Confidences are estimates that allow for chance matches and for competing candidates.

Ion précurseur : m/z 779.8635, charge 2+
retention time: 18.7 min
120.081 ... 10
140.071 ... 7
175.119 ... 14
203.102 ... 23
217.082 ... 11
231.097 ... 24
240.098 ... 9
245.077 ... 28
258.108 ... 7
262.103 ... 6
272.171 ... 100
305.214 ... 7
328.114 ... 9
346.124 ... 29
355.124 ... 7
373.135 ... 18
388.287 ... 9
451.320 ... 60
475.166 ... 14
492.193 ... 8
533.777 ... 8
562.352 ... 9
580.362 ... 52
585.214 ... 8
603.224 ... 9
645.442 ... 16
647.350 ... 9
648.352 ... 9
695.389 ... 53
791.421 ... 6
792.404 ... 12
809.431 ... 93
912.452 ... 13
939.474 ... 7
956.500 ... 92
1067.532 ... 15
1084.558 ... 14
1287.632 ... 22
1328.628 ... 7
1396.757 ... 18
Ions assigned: y1 = 451.320, y2 = 580.362, y3 = 695.389, y4 = 809.431, y5 = 956.500, y6 = 1084.558, y8 = 1328.628, b2 = 231.097, b3 = 346.124, b4 = 475.166, b5 = 603.224, y2-H2O = 562.352, y4-H2O = 791.421, y4-NH3 = 792.404, y5-NH3 = 939.474, y6-NH3 = 1067.532, y6-H2O^2+ = 533.777, b3-H2O = 328.114, b5-H2O = 585.214, a2 = 203.102, int. ED-CO = 217.082, int. EQ-H2O = 240.098, int. ED = 245.077, int. EQ = 258.108, int. DEQ-H2O = 355.124, int. DEQ = 373.135, immonium F = 120.081, intact tag = 305.214
Top candidate: TEDEQFNDEK[TMTpro]
Confidence: 0.99
Lower-ranked matches: n/a
Error: +0.3 ppm; Backbone bonds with an ion: 8 of 9; Taxon: Mus musculus; Observed mass: 1557.712 Da; Residues the ladder does not order: T1-E2

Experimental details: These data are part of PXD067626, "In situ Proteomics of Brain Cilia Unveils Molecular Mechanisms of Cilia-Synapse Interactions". Organism of origin: Mus musculus. Sample conditions: extract: streptavidin-enriched biotinylated proteins; fraction: fraction 1. Enzyme used for proteolysis: trypsin. Note that fragmentation was by HCD.